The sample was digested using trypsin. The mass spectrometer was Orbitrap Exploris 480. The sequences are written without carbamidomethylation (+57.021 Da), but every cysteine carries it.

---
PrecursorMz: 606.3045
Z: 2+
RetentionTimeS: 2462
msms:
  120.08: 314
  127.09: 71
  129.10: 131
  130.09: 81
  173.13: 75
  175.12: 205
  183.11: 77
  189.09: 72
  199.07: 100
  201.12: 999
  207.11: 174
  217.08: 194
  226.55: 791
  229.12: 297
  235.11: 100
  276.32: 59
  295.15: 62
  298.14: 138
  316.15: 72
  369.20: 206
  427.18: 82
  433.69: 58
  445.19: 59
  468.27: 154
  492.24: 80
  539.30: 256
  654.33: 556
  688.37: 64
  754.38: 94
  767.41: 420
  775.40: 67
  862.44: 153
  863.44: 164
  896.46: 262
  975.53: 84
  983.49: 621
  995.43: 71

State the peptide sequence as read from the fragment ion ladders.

Precursor m/z = 606.3045, charge = 2+, neutral mass = 1210.594 Da.

Take water plus a proton (19.018) as the start and read the y series from the C-terminus:
y1 175.12: +156.10 = R
y3 369.20: +194.08 = a gap that may be G + H (this step gives no order)
y4 468.27: +99.07 = V
y5 539.30: +71.03 = A
y6 654.33: +115.03 = D
y7 767.41: +113.08 = L/I
y8 896.46: +129.05 = E
y9 983.49: +87.03 = S
Final y -> MH+: 228.11 = a gap that may be D + L/I, or E + V, or M + P (this step gives no order)

In the b series, reading runs from the N-terminus and begins at a proton (1.007):
b2 229.12: +228.11 = a gap that may be D + L/I, or E + V, or M + P (this step gives no order)
b3 316.15: +87.03 = S
b4 445.19: +129.04 = E

From these steps alone: <228.11>SELDAV<194.08>R. Leu and Ile weigh the same, so both are written L.

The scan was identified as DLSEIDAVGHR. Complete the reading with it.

228.11 = DL (calculated 228.111)
194.08 = GH (calculated 194.080)
Peptide mass: 1210.594 Da (calculated).

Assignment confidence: confident
Peaks accounted for: 175.12 y1; 189.09 SE-CO internal; 199.07 SE-H2O internal; 201.12 a2; 217.08 SE internal; 229.12 b2; 295.15 y2-NH3; 298.14 b3-H2O; 316.15 b3; 369.20 y3; 427.18 b4-H2O; 445.19 b4; 468.27 y4; 492.24 y9++; 539.30 y5; 654.33 y6; 767.41 y7; 896.46 y8; 983.49 y9